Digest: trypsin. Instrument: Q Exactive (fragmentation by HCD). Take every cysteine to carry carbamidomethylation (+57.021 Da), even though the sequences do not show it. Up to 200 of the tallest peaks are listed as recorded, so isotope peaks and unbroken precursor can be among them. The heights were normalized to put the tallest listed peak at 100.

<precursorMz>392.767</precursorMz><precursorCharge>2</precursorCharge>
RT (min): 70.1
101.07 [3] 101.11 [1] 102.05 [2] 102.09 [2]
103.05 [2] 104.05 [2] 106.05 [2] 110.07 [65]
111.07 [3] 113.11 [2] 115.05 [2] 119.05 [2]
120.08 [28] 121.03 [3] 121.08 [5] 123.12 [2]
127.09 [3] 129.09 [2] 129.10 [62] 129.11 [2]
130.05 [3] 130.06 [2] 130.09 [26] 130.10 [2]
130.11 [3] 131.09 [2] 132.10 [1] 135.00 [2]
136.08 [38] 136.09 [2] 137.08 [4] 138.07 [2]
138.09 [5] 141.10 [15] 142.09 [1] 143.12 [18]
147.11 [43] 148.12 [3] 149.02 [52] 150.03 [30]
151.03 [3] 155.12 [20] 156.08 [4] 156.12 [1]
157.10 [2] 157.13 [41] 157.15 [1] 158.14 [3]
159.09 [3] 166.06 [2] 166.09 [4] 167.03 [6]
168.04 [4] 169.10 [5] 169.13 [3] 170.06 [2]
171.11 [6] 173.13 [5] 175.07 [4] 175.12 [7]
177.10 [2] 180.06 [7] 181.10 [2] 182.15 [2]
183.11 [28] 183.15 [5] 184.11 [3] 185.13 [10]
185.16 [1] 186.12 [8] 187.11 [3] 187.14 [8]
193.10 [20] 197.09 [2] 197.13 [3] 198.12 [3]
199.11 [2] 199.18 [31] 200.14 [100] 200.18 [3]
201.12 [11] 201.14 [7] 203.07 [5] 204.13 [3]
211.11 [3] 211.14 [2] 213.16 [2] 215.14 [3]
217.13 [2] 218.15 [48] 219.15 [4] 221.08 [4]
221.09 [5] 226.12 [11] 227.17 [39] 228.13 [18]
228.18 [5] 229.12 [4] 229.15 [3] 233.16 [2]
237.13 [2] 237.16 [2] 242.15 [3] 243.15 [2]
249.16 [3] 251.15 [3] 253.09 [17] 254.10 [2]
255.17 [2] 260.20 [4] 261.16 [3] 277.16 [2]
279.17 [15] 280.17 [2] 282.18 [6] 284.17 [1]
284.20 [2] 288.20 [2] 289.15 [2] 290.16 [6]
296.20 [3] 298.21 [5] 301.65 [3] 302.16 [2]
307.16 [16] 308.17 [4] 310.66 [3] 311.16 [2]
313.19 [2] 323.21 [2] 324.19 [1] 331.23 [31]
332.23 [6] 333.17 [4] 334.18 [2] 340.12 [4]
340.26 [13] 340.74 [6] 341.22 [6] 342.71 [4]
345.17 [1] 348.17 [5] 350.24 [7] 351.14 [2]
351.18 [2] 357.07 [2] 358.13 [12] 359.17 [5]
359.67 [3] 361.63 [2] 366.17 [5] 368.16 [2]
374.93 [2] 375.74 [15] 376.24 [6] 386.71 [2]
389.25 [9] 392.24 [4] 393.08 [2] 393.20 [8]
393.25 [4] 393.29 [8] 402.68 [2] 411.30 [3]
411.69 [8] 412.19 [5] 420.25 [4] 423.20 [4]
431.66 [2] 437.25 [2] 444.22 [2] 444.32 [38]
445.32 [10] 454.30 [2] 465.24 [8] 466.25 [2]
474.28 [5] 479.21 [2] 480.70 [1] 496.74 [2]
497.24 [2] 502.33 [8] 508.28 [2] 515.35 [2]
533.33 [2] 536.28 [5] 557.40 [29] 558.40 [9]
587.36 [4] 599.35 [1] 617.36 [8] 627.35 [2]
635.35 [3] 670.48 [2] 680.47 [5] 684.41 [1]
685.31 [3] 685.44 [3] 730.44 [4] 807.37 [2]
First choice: NLILLAK
Estimated probability: 0.99
Modified residues: none; Formula: C37H69N9O9; Backbone bonds with an ion: 6 of 6; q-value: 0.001; Measured neutral mass: 783.519 Da
Peak assignments: a2 200.14, y1-H2O 129.10, y2 218.15, y1 147.11, y4 444.32, y3 331.23, y5 557.40, y1-NH3 130.09, b2 228.13, int. LIL 340.26, y2-NH3 201.12, y4 iso1 445.32, y5 iso1 558.40, a2 iso1 201.14, y3 iso1 332.23, b3 341.22, int. LLA 298.21, y2 iso1 219.15, b2-NH3 211.11, y1 iso1 148.12, int. ILLA 411.30, y6 670.48, b3-H2O 323.21, y1-NH3 iso1 131.09, b4 454.30, imm K 101.11, b3-NH3 324.19